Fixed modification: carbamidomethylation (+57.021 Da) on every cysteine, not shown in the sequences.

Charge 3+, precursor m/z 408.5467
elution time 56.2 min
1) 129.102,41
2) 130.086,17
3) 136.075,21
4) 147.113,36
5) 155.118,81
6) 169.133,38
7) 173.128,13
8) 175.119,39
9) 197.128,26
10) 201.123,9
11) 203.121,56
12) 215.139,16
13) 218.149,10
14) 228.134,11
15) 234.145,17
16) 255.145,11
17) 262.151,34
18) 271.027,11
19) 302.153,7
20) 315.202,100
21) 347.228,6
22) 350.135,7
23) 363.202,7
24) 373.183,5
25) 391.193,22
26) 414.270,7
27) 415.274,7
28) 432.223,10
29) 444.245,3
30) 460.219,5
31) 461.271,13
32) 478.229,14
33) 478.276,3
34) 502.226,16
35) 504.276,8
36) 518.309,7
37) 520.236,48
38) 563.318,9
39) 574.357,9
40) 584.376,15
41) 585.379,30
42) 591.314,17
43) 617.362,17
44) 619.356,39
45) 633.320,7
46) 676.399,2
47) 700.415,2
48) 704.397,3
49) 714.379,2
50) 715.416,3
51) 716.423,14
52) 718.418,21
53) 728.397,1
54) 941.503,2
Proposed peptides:
  KYADLLEESR	firm, 99%
PTMs: none
Chemical formula: C53H86N14O19
Monoisotopic mass: 1222.6194 Da
Precursor error: -0.9 ppm
Backbone bonds with an ion: 7 of 9
Observed mass: 1222.618 Da
Residues whose order the peaks leave open: K1-A3
Peak identities:
ion	m/z
imm. Y	136.075
y1	175.119
y2	262.151
internal YAD	350.135
b3	363.202
y3-18	373.183
y3	391.193
b4-18	460.219
b4	478.229
y4-18	502.226
y4	520.236
a5	563.318
b5	591.314
y5	633.320
a6	676.399
b6	704.397
y6-18	728.397
Probable co-eluting peptide: VMGLVPAK/2 at m/z 407.75, with y1 147.113, y2 218.149, y3 315.202, y4 414.270, y6 584.376, y7 715.416

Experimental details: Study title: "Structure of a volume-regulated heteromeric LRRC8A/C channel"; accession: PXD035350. Species in the dataset: Homo sapiens and Mus musculus. Cleaved with trypsin. Data were collected on Orbitrap Exploris 480.